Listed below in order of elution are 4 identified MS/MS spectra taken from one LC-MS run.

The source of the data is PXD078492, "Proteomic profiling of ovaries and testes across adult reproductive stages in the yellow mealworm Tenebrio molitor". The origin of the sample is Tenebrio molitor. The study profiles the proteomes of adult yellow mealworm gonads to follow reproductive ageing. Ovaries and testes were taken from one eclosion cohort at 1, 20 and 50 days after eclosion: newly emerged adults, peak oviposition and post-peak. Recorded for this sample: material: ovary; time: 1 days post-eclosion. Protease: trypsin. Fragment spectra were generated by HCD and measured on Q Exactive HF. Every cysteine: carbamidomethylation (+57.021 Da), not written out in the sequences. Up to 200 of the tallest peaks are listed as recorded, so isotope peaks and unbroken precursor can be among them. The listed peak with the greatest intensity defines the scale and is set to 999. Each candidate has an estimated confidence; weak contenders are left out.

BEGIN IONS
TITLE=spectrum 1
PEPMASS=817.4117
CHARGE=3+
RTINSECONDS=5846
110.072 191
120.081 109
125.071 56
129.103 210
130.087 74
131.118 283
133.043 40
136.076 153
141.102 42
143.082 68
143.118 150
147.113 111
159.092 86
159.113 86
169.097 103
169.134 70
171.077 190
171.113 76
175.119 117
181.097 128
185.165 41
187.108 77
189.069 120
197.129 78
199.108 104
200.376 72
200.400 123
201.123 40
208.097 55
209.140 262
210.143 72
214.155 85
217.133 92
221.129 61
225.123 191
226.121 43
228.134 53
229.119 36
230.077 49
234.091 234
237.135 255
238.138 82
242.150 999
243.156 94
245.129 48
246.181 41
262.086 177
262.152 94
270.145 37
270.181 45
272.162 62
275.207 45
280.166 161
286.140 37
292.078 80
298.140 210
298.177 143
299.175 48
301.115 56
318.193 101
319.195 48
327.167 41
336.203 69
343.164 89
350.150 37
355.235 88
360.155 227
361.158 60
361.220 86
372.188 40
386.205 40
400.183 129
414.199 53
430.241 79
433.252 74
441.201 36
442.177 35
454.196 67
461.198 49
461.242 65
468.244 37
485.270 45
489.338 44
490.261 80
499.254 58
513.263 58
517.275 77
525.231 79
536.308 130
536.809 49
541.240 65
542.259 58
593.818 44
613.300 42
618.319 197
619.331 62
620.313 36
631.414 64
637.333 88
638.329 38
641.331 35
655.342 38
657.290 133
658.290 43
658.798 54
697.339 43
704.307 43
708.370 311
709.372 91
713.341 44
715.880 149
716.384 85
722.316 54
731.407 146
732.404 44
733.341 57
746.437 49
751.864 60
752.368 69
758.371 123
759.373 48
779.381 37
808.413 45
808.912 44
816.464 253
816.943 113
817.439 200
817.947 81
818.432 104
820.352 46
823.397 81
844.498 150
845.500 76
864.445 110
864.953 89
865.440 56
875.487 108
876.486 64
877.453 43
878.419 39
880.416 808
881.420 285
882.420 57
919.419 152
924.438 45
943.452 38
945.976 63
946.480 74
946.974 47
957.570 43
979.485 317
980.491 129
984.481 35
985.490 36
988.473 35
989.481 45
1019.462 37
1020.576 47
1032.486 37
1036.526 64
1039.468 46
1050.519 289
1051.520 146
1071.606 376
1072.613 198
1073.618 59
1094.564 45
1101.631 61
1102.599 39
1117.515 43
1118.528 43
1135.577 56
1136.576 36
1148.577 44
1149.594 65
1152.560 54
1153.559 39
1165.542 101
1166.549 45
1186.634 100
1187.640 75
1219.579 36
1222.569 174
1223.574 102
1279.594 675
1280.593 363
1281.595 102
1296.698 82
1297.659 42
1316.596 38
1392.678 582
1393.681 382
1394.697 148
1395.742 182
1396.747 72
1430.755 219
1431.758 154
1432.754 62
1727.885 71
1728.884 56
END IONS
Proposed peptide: CTPTVYPAEPFDPVEDAATLKK as its M+1 isotope
P(correct): 90%
Explained intensity: 19%
Peak labels:
- 147.113: y1
- 275.207: y2
- 489.338: y4
- 631.414: y6
- 746.437: y7
- 875.487: y8
- 1071.606: y10
- 536.308: y10²⁺
- 1186.634: y11
- 593.818: y11²⁺
- 1430.755: y13
- 715.880: y13²⁺
- 1727.885: y16
- 864.445: y16²⁺
- 945.976: y17²⁺
- 1094.564: y20²⁺
- 262.086: b2
- 722.316: b6
- 129.103: y1-H2O
- 130.087: y1-NH3
- 442.177: b4-H2O
- 541.240: b5-H2O
- 704.307: b6-H2O
- 133.043: a1
- 234.091: a2
- 120.081: imm F
- 136.076: imm Y
- 536.809: y10²⁺+i
- 716.384: y13²⁺+i
- 864.953: y16²⁺+i
- 876.486: y8+i
- 946.480: y17²⁺+i
- 946.974: y17²⁺+2i
- 1072.613: y10+i
- 1073.618: y10+2i
- 1187.640: y11+i
- 1431.758: y13+i
- 1432.754: y13+2i
- 1728.884: y16+i

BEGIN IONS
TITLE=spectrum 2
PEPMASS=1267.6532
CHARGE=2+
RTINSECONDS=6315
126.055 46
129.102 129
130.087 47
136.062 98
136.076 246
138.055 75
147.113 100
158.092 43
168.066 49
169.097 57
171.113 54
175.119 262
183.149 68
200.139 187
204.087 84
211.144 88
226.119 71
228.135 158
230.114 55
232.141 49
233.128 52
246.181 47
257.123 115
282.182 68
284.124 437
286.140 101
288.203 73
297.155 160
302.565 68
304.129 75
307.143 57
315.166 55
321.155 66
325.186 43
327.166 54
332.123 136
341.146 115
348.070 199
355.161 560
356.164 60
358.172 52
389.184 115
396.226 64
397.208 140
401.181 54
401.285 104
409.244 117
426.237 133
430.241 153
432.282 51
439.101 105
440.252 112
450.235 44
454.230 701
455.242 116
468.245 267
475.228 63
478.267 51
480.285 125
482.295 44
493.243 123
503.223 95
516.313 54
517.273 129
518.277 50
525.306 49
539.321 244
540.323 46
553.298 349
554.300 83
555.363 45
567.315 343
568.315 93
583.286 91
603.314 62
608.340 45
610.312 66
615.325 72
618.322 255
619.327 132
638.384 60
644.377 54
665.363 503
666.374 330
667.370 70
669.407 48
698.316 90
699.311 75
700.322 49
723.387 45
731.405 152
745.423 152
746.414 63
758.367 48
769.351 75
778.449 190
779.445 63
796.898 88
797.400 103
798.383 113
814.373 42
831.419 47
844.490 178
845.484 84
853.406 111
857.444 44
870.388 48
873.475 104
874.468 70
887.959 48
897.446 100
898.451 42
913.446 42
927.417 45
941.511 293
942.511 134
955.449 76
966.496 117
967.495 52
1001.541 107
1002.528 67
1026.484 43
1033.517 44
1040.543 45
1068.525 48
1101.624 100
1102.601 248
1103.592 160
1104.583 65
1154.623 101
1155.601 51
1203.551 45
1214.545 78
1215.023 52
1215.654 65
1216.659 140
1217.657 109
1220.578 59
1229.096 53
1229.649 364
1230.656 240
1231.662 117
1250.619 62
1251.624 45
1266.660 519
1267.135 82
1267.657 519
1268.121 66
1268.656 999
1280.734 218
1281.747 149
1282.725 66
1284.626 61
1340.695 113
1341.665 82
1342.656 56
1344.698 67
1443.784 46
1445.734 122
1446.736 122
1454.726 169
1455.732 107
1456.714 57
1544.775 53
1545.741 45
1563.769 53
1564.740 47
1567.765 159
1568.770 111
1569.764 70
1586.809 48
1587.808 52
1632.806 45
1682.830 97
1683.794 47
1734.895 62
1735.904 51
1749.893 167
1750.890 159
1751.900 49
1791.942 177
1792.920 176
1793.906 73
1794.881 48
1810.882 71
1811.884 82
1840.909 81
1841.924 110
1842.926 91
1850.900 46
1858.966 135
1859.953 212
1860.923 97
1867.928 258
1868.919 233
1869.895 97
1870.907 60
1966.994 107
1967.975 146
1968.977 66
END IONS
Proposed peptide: IPADAVVGGADINGENVYIGQAYVK as its M+1 isotope
P(correct): 99%
Explained intensity: 32%
Peak labels:
- 147.113: y1
- 246.181: y2
- 409.244: y3
- 480.285: y4
- 608.340: y5
- 665.363: y6
- 778.449: y7
- 941.511: y8
- 1154.623: y10
- 1340.695: y12
- 1454.726: y13
- 1682.830: y15
- 1810.882: y17
- 1867.928: y18
- 1966.994: y19
- 211.144: b2
- 282.182: b3
- 397.208: b4
- 468.245: b5
- 567.315: b6
- 966.496: b11
- 129.102: y1-H2O
- 130.087: y1-NH3
- 897.446: y17-NH3²⁺
- 450.235: b5-H2O
- 183.149: a2
- 440.252: a5
- 539.321: a6
- 257.123: int(GQA)
- 284.124: int(PAD)
- 286.140: int(DAV)
- 355.161: int(PADA)
- 454.230: int(PADAV)
- 553.298: int(PADAVV)
- 136.076: imm Y
- 356.164: int(PADA)+i
- 540.323: a6+i
- 554.300: int(PADAVV)+i
- 568.315: b6+i
- 942.511: y8+i
- 967.495: b11+i
- 1455.732: y13+i
- 1811.884: y17+i
- 1868.919: y18+i

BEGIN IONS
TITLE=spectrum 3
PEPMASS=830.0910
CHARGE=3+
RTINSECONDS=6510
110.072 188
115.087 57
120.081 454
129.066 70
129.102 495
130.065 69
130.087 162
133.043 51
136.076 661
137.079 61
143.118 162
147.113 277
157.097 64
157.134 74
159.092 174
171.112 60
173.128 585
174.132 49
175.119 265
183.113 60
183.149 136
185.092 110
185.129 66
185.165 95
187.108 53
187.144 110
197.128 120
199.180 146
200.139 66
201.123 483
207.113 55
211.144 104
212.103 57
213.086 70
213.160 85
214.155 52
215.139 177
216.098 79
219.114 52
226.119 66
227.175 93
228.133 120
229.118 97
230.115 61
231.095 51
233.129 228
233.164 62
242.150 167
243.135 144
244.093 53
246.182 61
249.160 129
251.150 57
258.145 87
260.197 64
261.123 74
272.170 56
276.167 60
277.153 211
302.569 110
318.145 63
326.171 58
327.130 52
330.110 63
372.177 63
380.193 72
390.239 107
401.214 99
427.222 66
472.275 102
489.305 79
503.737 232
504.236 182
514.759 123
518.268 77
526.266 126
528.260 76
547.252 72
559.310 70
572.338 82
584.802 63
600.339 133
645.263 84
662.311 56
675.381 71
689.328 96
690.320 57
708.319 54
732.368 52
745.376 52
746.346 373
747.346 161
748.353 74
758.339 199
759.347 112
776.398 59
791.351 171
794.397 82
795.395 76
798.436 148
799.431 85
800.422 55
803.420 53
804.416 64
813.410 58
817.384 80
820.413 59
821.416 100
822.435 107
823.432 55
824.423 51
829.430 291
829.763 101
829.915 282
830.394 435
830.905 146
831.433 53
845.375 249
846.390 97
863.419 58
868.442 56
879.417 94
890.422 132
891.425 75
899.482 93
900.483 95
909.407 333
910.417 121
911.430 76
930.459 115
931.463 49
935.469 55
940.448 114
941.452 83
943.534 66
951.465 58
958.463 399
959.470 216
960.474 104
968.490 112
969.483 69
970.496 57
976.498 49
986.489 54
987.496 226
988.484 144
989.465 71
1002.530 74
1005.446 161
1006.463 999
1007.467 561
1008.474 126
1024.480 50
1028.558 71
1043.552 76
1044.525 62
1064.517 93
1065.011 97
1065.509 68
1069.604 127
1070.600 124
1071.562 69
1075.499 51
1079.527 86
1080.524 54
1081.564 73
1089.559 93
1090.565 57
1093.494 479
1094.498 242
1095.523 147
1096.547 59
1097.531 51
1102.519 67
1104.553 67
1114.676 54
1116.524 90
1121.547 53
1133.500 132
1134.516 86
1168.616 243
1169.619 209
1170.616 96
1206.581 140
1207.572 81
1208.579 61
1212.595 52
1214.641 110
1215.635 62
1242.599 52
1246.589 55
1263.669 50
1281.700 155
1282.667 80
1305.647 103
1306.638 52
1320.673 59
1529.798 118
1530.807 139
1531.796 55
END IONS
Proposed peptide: TVTENYHIPILLSPYGYSTYR as its M+1 isotope
P(correct): 99%
Explained intensity: 35%
Peak labels:
- 175.119: y1
- 526.266: y4
- 689.328: y5
- 746.346: y6
- 909.407: y7
- 1006.463: y8
- 503.737: y8²⁺
- 1093.494: y9
- 547.252: y9²⁺
- 1206.581: y10
- 1529.798: y13
- 201.123: b2
- 708.319: b6
- 845.375: b7
- 958.463: b8
- 528.260: b9²⁺
- 584.802: b10²⁺
- 1281.700: b11
- 183.113: b2-H2O
- 940.448: b8-H2O
- 1263.669: b11-H2O
- 173.128: a2
- 817.384: a7
- 318.145: int(PYG)
- 110.072: imm H
- 136.076: imm Y
- 137.079: imm Y+i
- 174.132: a2+i
- 504.236: y8²⁺+i
- 747.346: y6+i
- 748.353: y6+2i
- 910.417: y7+i
- 941.452: b8-H2O+i
- 959.470: b8+i
- 960.474: b8+2i
- 1007.467: y8+i
- 1008.474: y8+2i
- 1094.498: y9+i
- 1530.807: y13+i

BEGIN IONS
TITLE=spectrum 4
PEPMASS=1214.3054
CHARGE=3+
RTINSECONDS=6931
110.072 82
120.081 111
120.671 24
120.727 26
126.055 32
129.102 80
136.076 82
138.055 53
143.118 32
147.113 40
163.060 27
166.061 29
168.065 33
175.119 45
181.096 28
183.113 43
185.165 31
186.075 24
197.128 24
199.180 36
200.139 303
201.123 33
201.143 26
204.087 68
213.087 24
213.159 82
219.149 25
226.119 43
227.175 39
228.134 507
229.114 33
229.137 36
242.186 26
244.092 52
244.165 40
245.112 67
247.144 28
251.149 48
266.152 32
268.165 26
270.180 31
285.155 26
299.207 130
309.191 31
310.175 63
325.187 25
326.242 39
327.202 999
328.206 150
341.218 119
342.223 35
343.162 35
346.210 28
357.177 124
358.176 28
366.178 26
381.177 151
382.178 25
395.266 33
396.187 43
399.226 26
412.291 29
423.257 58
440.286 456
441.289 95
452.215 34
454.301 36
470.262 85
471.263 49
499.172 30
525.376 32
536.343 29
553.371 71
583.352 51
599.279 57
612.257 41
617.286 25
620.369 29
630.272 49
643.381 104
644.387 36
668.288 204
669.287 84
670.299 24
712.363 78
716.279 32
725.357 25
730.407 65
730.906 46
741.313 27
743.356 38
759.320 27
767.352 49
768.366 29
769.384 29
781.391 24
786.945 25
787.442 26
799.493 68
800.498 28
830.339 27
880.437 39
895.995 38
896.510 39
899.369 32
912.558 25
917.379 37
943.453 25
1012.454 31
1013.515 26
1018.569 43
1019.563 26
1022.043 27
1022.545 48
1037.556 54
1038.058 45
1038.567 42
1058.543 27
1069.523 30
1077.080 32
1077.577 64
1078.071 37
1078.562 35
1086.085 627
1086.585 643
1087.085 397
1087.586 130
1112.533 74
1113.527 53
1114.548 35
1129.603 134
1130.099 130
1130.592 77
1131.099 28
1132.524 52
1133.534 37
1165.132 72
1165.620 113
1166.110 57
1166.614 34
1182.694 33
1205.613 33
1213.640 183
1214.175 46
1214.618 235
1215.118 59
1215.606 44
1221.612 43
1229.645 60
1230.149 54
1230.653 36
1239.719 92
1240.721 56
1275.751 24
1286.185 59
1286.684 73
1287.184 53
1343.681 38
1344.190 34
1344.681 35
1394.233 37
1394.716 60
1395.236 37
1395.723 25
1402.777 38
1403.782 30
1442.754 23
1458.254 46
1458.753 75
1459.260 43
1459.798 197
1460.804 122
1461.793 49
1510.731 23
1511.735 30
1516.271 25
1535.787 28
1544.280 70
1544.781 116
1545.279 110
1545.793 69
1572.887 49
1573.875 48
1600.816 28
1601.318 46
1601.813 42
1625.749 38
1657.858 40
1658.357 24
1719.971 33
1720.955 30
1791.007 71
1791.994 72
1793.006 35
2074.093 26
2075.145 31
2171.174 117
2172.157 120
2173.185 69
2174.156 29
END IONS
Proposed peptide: NLVLIGDGATDLEASPPADAFIGYGGNVIRPTVQAK as its M+1 isotope
P(correct): 99%
Explained intensity: 66%
Peak labels:
- 147.113: y1
- 346.210: y3
- 643.381: y6
- 799.493: y7
- 912.558: y8
- 1182.694: y11
- 1239.719: y12
- 620.369: y12²⁺
- 1402.777: y13
- 1459.798: y14
- 730.407: y14²⁺
- 1572.887: y15
- 786.945: y15²⁺
- 1719.971: y16
- 1791.007: y17
- 895.995: y17²⁺
- 2074.093: y20
- 1037.556: y20²⁺
- 2171.174: y21
- 1086.085: y21²⁺
- 1129.603: y22²⁺
- 1165.132: y23²⁺
- 1229.645: y24²⁺
- 1286.185: y25²⁺
- 1343.681: y26²⁺
- 1394.233: y27²⁺
- 1458.254: y29²⁺
- 1544.280: y31²⁺
- 1600.816: y32²⁺
- 228.134: b2
- 327.202: b3
- 440.286: b4
- 553.371: b5
- 129.102: y1-H2O
- 201.123: y2-NH3
- 1442.754: y14-NH3
- 1077.080: y21-H2O²⁺
- 1077.577: y21-NH3²⁺
- 1535.787: y31-NH3²⁺
- 309.191: b3-H2O
- 310.175: b3-NH3
- 423.257: b4-NH3
- 536.343: b5-NH3
- 1165.620: b12-NH3
- 200.139: a2
- 299.207: a3
- 412.291: a4
- 525.376: a5
- 185.165: int(LV-CO)
- 199.180: int(LI-CO)
- 213.159: int(LV)
- 227.175: int(LI)
- 244.092: int(DGA)
- 266.152: int(PPA)
- 326.242: int(LVL)
- 343.162: int(IGDG)
- 381.177: int(PPAD)
- 399.226: int(LIGD)
- 452.215: int(PPADA)
- 599.279: int(PPADAF)
- 120.081: imm F
- 136.076: imm Y
- 201.143: a2+i
- 229.137: b2+i
- 328.206: b3+i
- 382.178: int(PPAD)+i
- 441.289: b4+i
- 644.387: y6+i
- 730.906: y14²⁺+i
- 787.442: y15²⁺+i
- 800.498: y7+i
- 1038.058: y20²⁺+i
- 1038.567: y20²⁺+2i
- 1078.071: y21-NH3²⁺+i
- 1086.585: y21²⁺+i
- 1087.085: y21²⁺+2i
- 1087.586: y21²⁺+3i
- 1130.099: y22²⁺+i
- 1130.592: y22²⁺+2i
- 1131.099: y22²⁺+3i
- 1166.614: b12-NH3+i
- 1230.149: y24²⁺+i
- 1230.653: y24²⁺+2i
- 1240.721: y12+i
- 1286.684: y25²⁺+i
- 1287.184: y25²⁺+2i
- 1344.190: y26²⁺+i
- 1344.681: y26²⁺+2i
- 1403.782: y13+i
- 1458.753: y29²⁺+i
- 1459.260: y29²⁺+2i
- 1460.804: y14+i
- 1544.781: y31²⁺+i
- 1545.279: y31²⁺+2i
- 1545.793: y31²⁺+3i
- 1601.318: y32²⁺+i
- 1601.813: y32²⁺+2i